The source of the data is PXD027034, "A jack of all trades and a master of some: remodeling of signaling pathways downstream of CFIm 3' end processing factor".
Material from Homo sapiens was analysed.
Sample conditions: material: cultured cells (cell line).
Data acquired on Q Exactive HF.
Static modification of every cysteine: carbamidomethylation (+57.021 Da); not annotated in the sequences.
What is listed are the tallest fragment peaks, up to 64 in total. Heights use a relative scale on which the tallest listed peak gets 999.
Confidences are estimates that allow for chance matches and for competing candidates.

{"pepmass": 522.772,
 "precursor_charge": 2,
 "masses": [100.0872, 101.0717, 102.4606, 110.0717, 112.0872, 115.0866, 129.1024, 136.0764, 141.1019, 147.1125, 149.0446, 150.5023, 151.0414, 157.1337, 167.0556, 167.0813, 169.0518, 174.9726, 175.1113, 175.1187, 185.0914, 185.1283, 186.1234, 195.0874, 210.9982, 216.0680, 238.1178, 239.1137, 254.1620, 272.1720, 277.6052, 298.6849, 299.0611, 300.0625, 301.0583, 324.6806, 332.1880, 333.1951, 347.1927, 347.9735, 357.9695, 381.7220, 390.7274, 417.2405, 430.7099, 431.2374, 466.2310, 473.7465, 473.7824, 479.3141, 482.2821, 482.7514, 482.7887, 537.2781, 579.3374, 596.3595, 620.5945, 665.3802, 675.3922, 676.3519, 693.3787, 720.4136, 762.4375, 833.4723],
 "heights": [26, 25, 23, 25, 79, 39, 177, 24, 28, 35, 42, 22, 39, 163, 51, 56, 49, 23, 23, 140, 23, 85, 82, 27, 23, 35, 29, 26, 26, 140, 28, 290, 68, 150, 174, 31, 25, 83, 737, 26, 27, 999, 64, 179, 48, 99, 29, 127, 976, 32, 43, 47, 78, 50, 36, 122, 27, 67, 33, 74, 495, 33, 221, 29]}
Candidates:
  LAPS(ph)PARPR (99%)
Mods: phosphorylation on S4
Chemical formula: C42H74N15O14P
Intensity explained: 53%
Cleavages seen: 5 of 8
Taxon: Homo sapiens
Measured neutral mass: 1043.529 Da
Order taken from the database: P3-S4, P5-R7
Fragment assignments: 381.7220 y7-98^2+ | 473.7824 prec-98^2+ | 298.6849 y5^2+ | 762.4375 y7-98 | 417.2405 y8-98^2+ | 157.1337 a2 | 272.1720 y2 | 175.1187 y1 | 596.3595 y5 | 185.1283 b2 | 333.1951 y6-98^2+ | 112.0872 immonium R-17 | 665.3802 y6-98 | 430.7099 y7^2+ | 482.2821 y4-17 | 579.3374 y5-17 | 675.3922 b7-98 | 466.2310 y8^2+ | 833.4723 y8-98 | 254.1620 y2-18